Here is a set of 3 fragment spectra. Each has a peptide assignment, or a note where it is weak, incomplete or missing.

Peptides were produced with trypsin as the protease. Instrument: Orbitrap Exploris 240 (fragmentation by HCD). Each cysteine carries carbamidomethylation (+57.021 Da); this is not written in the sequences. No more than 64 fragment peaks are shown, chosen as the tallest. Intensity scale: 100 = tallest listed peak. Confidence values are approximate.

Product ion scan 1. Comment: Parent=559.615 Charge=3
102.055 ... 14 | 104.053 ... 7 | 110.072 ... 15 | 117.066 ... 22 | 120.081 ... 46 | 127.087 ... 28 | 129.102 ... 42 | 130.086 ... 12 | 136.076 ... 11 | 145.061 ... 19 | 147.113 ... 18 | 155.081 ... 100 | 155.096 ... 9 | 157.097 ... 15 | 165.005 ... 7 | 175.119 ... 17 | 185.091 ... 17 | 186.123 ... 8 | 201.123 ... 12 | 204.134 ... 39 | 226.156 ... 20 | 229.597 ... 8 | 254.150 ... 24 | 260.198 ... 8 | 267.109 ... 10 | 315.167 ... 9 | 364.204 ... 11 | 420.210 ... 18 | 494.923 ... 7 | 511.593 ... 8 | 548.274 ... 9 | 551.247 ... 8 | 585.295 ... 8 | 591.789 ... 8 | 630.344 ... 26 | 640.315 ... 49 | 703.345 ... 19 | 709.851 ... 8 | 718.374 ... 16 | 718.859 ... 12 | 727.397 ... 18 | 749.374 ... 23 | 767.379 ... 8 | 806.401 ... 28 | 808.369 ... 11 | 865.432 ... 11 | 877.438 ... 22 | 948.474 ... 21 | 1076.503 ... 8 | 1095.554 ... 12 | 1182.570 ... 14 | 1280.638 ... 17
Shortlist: unassigned

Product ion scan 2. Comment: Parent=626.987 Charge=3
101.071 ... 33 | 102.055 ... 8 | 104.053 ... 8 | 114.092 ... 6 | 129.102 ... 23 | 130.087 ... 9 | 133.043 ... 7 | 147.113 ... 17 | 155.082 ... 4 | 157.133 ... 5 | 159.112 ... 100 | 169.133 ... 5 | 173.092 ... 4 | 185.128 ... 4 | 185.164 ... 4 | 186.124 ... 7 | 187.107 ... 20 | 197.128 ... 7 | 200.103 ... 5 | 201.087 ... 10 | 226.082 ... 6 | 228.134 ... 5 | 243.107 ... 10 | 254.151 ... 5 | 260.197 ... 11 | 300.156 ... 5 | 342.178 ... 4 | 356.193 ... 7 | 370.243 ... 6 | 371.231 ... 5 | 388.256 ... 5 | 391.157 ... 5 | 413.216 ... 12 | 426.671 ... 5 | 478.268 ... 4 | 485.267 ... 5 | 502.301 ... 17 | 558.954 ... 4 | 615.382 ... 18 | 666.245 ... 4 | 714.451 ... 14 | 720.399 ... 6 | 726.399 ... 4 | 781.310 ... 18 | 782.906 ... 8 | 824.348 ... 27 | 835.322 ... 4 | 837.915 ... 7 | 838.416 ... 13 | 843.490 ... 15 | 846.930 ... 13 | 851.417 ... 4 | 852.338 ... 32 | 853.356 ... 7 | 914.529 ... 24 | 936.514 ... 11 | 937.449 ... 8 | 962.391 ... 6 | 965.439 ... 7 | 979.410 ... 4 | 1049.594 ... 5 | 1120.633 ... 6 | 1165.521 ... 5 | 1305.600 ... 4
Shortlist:
1. SVQNDSQAIAEVLNQLK with a sodium ion in place of a proton (+21.982 Da) (unlocalised) (good)
Marked peaks: 159.112 (a2+), 101.071 (imm Q), 852.338 (b8+), 824.348 (a8+), 914.529 (y8+), 129.102 (y1-H2O+), 187.107 (b2+), 615.382 (y5+), 781.310 (b7+), 502.301 (y4+), 147.113 (y1+), 843.490 (y7+), 714.451 (y6+), 846.930 (y15++), 838.416 (y15-NH3++), 260.197 (y2+), 201.087 (internal-AE), 243.107 (internal-QN), 130.087 (y1-NH3+), 782.906 (y14++), 102.055 (imm E), 356.193 (internal-LNQ), 965.439 (b9+), 837.915 (y15-H2O++), 370.243 (y3-H2O+), 200.103 (internal-QA), 228.134 (internal-VQ), 300.156 (internal-AEV), 388.256 (y3+), 157.133 (internal-AI-CO), 1165.521 (b11+), 371.231 (y3-NH3+), 485.267 (y4-NH3+), 185.128 (internal-AI), 835.322 (b8-NH3+), 173.092 (internal-AE-CO), 342.178 (internal-VQN)

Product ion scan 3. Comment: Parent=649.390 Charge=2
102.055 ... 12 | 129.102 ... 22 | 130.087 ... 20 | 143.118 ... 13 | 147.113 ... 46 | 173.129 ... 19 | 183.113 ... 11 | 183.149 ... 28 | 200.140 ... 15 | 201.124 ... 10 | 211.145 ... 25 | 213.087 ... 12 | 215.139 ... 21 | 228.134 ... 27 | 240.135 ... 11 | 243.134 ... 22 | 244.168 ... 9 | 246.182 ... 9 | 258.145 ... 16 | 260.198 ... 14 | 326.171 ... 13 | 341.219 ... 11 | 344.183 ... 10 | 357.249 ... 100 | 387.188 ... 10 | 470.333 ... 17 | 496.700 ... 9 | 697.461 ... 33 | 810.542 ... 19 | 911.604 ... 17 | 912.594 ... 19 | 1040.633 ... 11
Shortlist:
1. SGLETLLNIPIK (firm)
Mods: none | Intensity explained: 80% | Order taken from the database: S1-L3, L7-N8
Marked peaks: 357.249 (y3+), 147.113 (y1+), 697.461 (y6+), 183.149 (internal-IP-CO), 228.134 (internal-LN), 211.145 (internal-IP), 243.134 (internal-LE), 129.102 (y1-H2O+), 215.139 (internal-TL), 130.087 (y1-NH3+), 810.542 (y7+), 470.333 (y4+), 258.145 (b3+), 200.140 (internal-LN-CO), 260.198 (y2+), 326.171 (internal-LET-H2O), 102.055 (imm E), 341.219 (internal-LLN), 240.135 (b3-H2O+), 1040.633 (y9+), 387.188 (b4+), 344.183 (internal-LET)